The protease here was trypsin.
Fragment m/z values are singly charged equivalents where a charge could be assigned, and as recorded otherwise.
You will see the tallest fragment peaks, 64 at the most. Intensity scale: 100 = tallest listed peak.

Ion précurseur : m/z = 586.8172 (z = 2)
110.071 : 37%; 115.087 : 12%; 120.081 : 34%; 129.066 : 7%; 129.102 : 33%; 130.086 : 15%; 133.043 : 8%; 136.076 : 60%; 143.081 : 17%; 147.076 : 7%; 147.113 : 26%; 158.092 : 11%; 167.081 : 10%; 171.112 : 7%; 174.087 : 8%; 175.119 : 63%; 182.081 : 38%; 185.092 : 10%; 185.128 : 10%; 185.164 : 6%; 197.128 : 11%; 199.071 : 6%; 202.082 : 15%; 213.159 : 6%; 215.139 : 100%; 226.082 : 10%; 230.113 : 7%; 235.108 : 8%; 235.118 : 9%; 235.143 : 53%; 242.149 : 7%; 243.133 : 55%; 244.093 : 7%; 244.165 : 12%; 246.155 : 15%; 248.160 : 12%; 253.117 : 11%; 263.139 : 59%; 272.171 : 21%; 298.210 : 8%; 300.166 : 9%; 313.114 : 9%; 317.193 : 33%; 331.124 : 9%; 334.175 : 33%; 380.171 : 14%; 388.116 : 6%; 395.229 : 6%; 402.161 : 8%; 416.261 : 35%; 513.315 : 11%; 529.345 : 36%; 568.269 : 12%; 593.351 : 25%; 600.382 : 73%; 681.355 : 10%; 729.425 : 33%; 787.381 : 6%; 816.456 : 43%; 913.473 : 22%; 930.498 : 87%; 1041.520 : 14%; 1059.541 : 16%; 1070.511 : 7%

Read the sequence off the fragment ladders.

The precursor's neutral mass is 1171.620 Da, given m/z 586.8172 and charge 2+.

y-ion series, C-terminus onward, starting at 19.018 (water plus a proton):
y1 175.119: +156.101 = R
y2 246.155: +71.036 = A
y3 317.193: +71.038 = A
y4 416.261: +99.068 = V
y5 529.345: +113.084 = L/I
y6 600.382: +71.037 = A
y7 729.425: +129.043 = E
y8 816.456: +87.031 = S
y9 930.498: +114.042 = N
y10 1059.541: +129.043 = E
From the final y ion to the whole peptide (MH+): 113.09 = L/I

We match the spectrum to LENSEALVAAR, calculated mass 1171.620 Da. Note that the steps do not separate L from I.

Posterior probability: 99%
Peak annotations:
mz,ion
175.119,y1
246.155,y2
317.193,y3
416.261,y4
529.345,y5
600.382,y6
729.425,y7
816.456,y8
930.498,y9
1059.541,y10
243.133,b2
158.092,y1-NH3
300.166,y3-NH3
913.473,y9-NH3
215.139,a2
115.087,int AA-CO
143.081,int AA
171.112,int VA
174.087,int NS-CO
185.128,int AL
185.164,int LV-CO
202.082,int NS
213.159,int LV
226.082,int EN-H2O
242.149,int VAA
244.093,int EN
313.114,int ENS-H2O
331.124,int ENS
402.161,int NSEA